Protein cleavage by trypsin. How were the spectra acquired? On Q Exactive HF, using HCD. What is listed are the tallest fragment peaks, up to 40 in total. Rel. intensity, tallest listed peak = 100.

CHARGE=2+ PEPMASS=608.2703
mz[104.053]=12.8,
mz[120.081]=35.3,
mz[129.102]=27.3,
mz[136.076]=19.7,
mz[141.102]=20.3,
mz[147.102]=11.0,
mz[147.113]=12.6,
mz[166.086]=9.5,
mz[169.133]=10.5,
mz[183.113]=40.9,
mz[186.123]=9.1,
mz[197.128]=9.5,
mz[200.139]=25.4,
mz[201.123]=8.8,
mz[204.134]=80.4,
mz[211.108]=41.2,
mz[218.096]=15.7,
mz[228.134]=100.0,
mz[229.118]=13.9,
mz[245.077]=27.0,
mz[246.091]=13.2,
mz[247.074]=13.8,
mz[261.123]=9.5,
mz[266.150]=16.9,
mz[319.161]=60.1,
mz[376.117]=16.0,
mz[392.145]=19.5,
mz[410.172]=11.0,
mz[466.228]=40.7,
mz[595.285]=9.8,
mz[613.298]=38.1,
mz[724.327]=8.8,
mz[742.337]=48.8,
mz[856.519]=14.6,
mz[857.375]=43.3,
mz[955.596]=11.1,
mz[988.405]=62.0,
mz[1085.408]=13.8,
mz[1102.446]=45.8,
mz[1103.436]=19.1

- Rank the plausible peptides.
  INMDEFFDGK, probability 99%

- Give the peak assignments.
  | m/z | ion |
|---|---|
| 147.113 | y_1+ |
| 204.134 | y_2+ |
| 319.161 | y_3+ |
| 466.228 | y_4+ |
| 613.298 | y_5+ |
| 742.337 | y_6+ |
| 857.375 | y_7+ |
| 988.405 | y_8+ |
| 1102.446 | y_9+ |
| 228.134 | b_2+ |
| 129.102 | y_1-H2O+ |
| 186.123 | y_2-H2O+ |
| 595.285 | y_5-H2O+ |
| 724.327 | y_6-H2O+ |
| 1085.408 | y_9-NH3+ |
| 211.108 | b_2-NH3+ |
| 200.139 | a_2+ |
| 218.096 | internal-NM-CO |
| 245.077 | internal-DE |
| 246.091 | internal-NM |
| 247.074 | internal-MD |
| 376.117 | internal-MDE |
| 392.145 | internal-DEF |
| 410.172 | internal-FFD |
| 104.053 | imm(M) |
| 120.081 | imm(F) |

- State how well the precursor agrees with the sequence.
  Computed m/z 608.2712, giving -1.4 ppm error.

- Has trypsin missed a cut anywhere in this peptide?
  Zero.